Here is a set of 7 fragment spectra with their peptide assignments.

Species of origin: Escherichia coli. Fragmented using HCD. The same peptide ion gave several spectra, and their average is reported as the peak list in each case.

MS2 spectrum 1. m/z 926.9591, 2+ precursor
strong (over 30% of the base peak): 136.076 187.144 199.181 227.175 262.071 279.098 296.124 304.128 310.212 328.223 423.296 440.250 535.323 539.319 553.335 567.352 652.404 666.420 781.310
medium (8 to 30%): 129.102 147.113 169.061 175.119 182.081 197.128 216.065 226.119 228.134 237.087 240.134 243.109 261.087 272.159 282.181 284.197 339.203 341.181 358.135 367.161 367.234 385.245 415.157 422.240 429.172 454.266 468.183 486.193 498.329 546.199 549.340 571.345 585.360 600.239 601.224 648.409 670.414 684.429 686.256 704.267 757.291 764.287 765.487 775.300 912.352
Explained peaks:
- 182.081: y1
- 296.124: y2
- 367.161: y3
- 781.310: y8
- 912.352: y9
- 227.175: b2
- 328.223: b3
- 498.329: b5
- 585.360: b6
- 684.429: b7
- 279.098: y2-NH3
- 764.287: y8-NH3
- 310.212: b3-H2O
- 423.296: b4-H2O
- 567.352: b6-H2O
- 666.420: b7-H2O
- 765.487: b8-H2O
- 199.181: a2
- 243.109: GGQ internal
- 272.159: TIG internal
- 358.135: N[Deamidated]GGQ internal
- 385.245: ITIG internal
- 136.076: immonium Y
First choice: IITIGSVVGTMGN[Deamidated]GGQANY
Certainty: 99%
Mods: deamidation on N13; Formula: C79H129N21O28S; Explained intensity: 51%; From protein: 3-oxoacyl-[acyl-carrier-protein] reductase FabG (fabG, P0AEK2); Residues the ladder does not order: I4-G5, V8-T10, G12-Q16

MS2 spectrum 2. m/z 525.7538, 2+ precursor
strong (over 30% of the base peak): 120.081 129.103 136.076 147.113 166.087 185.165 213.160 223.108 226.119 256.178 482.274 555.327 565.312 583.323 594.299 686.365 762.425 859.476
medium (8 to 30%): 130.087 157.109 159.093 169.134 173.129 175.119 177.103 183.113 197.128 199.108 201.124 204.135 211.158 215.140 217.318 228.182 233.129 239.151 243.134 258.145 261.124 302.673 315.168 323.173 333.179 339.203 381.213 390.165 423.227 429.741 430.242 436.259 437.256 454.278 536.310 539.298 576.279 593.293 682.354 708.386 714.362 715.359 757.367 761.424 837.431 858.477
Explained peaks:
- 166.087: y1
- 223.108: y2
- 757.367: b8
- 183.113: b2-NH3
- 239.151: b3-H2O
- 120.081: immonium F
- 159.093: immonium W
First choice: KAGAWGDAAGF
Certainty: 90%
Mods: none; Formula: C48H67N13O14; Explained intensity: 16%; Residues the ladder does not order: K1-A8

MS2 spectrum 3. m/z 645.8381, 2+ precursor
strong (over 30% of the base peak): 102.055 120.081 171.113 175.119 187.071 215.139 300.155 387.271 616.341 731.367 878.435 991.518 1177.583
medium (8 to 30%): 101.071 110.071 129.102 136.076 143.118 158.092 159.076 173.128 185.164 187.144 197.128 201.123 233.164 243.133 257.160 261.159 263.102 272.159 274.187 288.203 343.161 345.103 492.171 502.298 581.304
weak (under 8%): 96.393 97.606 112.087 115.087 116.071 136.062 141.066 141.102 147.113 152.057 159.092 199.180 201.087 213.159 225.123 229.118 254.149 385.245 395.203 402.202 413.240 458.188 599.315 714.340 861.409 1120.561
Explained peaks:
- 175.119: y1
- 274.187: y2
- 387.271: y3
- 502.298: y4
- 616.341: y5
- 731.367: y6
- 878.435: y7
- 991.518: y8
- 1120.561: y9
- 1177.583: y10
- 171.113: b2
- 300.155: b3
- 413.240: b4
- 158.092: y1-NH3
- 257.160: y2-NH3
- 599.315: y5-NH3
- 714.340: y6-NH3
- 861.409: y7-NH3
- 143.118: a2
- 272.159: a3
- 385.245: a4
- 159.076: GE-CO internal
- 185.164: LV-CO internal
- 187.071: GE internal
- 201.123: DL-CO internal
- 213.159: LV internal
- 215.139: EL-CO internal
- 225.123: EL-H2O internal
- 229.118: DL internal
- 233.164: LF-CO internal
- 243.133: EL internal
- 261.159: LF internal
- 263.102: FD internal
- 343.161: NDL internal
- 345.103: DND internal
- 458.188: DNDL internal
- 492.171: FDND internal
- 102.055: immonium E
- 112.087: immonium R-NH3
- 120.081: immonium F
First choice: IGELFDNDLVR
Certainty: 99%
Mods: none; Formula: C57H91N15O19; Explained intensity: 83%; Residues the ladder does not order: none

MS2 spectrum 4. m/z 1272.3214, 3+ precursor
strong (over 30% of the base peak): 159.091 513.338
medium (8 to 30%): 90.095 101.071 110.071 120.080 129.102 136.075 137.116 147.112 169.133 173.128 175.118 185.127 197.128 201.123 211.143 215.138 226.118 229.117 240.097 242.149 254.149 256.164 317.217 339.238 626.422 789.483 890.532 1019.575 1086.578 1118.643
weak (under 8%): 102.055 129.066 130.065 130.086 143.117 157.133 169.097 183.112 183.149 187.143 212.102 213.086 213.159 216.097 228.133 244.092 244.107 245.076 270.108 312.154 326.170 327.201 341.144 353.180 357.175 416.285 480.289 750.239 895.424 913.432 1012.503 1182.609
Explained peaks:
- 147.112: y1
- 317.217: y3
- 416.285: y4
- 513.338: y5
- 626.422: y6
- 789.483: y7
- 890.532: y8
- 1019.575: y9
- 1118.643: y10
- 229.117: b2
- 913.432: b8
- 1012.503: b9
- 1182.609: b11
- 129.102: y1-H2O
- 130.086: y1-NH3
- 895.424: b8-H2O
- 201.123: a2
- 169.133: PV-CO internal
- 183.149: LP-CO internal
- 197.128: PV internal
- 211.143: LP internal
- 213.159: LV internal
- 216.097: EN-CO internal
- 228.133: QV internal
- 242.149: QL internal
- 244.092: EN internal
- 244.107: GW internal
- 245.076: DE internal
- 254.149: PVG internal
- 101.071: immonium Q
- 102.055: immonium E
- 136.075: immonium Y
- 159.091: immonium W
First choice: IDEQGNKQVAVSGWQENSGVSLEQLVETYLPVGLK
Certainty: 90%
Mods: none; Formula: C168H268N44O57; Explained intensity: 64%; From protein: 1-(5-phosphoribosyl)-5-[(5-phosphoribosylamino)methylideneamino] imidazole-4-carboxamide isomerase (hisA, P10371); Residues the ladder does not order: I1-D2, E3-Q8, A10-V11, S12-L25, G33-L34

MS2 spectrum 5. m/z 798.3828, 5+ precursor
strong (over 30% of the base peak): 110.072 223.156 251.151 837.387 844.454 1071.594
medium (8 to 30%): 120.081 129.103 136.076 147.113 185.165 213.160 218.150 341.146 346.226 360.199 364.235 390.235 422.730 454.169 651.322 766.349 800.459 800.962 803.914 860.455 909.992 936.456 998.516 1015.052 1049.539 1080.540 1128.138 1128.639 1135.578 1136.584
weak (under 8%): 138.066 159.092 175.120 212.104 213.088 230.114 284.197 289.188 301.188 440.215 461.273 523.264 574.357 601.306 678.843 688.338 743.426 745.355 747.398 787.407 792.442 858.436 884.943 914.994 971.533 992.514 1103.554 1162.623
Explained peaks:
- 175.120: y1
- 360.199: y3
- 523.264: y4
- 651.322: y5
- 766.349: y6
- 837.387: y7
- 936.456: y8
- 1049.539: y9
- 1162.623: y10
- 213.160: b2
- 284.197: b3
- 185.165: a2
- 212.104: PGG internal
- 230.114: GAT internal
- 341.146: PDQ internal
- 440.215: PDQV internal
- 110.072: immonium H
- 136.076: immonium Y
First choice: IVAEAAC[Carbamidomethyl]AEGETIHN[Deamidated]MPGGATPDQVYAALLVADQYGQR
Certainty: 90%
Mods: carbamidomethylation on C7 and deamidation on N15; Formula: C171H267N47O59S2; Explained intensity: 29%; From protein: Glycerol dehydrogenase (gldA, P0A9S5); Residues the ladder does not order: I1-V2, E4-A28, G36-Q37

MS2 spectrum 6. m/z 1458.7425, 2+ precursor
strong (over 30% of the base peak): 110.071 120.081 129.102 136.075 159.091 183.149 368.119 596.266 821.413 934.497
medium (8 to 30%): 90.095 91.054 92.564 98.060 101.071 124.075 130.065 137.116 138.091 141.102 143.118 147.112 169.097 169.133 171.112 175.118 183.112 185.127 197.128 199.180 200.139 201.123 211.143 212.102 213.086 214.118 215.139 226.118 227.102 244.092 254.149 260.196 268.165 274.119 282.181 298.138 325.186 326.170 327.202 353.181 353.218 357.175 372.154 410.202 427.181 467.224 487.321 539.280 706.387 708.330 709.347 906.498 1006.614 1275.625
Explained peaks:
- 147.112: y1
- 260.196: y2
- 487.321: y4
- 706.387: b6
- 821.413: b7
- 934.497: b8
- 1275.625: b11
- 129.102: y1-H2O
- 200.139: a2
- 906.498: a8
- 298.138: PAE internal
- 326.170: DIP internal
- 327.202: VNL internal
- 368.119: DHD internal
- 427.181: PAEE internal
- 110.071: immonium H
- 159.091: immonium W
First choice: INILDHDIPEDPAEEWLGSWVNLLK
Certainty: 90%
Mods: none; Formula: C134H202N32O41; Explained intensity: 34%; From protein: Protein MioC (mioC, P03817); Residues the ladder does not order: I1-H6, P9-D11, P12-V21, N22-L23

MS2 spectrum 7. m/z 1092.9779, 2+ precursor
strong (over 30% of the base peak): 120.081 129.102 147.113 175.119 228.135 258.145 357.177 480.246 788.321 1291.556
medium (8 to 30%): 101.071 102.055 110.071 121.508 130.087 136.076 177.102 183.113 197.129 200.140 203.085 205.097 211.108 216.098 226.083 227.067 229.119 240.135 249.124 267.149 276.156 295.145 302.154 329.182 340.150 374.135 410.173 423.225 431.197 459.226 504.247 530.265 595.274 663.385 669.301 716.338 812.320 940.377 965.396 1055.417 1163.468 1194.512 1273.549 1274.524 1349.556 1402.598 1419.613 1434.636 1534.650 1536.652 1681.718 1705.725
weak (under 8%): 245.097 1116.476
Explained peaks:
- 147.113: y1
- 276.156: y2
- 423.225: y3
- 480.246: y4
- 965.396: y8
- 1194.512: y10
- 1291.556: y11
- 1419.613: y12
- 1534.650: y13
- 1681.718: y14
- 228.135: b2
- 357.177: b3
- 504.247: b4
- 1705.725: b14
- 129.102: y1-H2O
- 130.087: y1-NH3
- 258.145: y2-H2O
- 1273.549: y11-H2O
- 1274.524: y11-NH3
- 1402.598: y12-NH3
- 211.108: b2-NH3
- 340.150: b3-NH3
- 200.140: a2
- 329.182: a3
- 177.102: GF-CO internal
- 205.097: GF internal
- 267.149: FF-CO internal
- 295.145: FF internal
- 410.173: FFD internal
- 101.071: immonium Q
- 102.055: immonium E
- 120.081: immonium F
- 136.076: immonium Y
First choice: INEFFDQPTQGYQDGFEK and a sodium ion in place of a proton (+21.982 Da), position not fixed by the fragments
Certainty: 99%
From protein: Methyl-accepting chemotaxis protein I (tsr, P02942)